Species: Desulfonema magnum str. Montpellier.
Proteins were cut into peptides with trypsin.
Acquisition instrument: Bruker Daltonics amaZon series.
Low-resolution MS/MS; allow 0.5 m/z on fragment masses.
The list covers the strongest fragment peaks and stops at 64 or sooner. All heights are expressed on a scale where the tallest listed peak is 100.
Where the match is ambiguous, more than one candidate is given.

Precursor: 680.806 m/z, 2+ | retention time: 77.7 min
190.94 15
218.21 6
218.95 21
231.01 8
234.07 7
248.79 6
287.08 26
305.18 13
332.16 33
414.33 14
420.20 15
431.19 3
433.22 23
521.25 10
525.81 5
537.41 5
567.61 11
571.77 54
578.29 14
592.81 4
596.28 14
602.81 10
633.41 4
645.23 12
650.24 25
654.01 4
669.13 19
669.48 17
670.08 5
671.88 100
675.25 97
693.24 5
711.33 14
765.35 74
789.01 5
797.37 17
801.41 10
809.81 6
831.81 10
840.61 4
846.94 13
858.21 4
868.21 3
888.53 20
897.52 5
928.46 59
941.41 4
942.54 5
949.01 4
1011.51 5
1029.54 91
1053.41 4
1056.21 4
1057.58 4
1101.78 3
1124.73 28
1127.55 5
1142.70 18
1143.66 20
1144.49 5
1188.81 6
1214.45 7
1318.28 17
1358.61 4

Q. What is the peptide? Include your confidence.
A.
* FAITYDETDASK, 99%

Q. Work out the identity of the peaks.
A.
234.07 → y2
305.18 → y3
420.20 → y4
521.25 → y5
650.24 → y6
765.35 → y7
928.46 → y8
1029.54 → y9
1142.70 → y10
571.77 → y10++
332.16 → b3
433.22 → b4
596.28 → b5
711.33 → b6
941.41 → b8
1127.55 → b10
1214.45 → b11
287.08 → y3-H2O
1011.51 → y9-H2O
578.29 → b5-H2O
693.24 → b6-H2O
671.88 → p-H2O++

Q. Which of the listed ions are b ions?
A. b3, b4, b5, b6, b8, b10 and b11.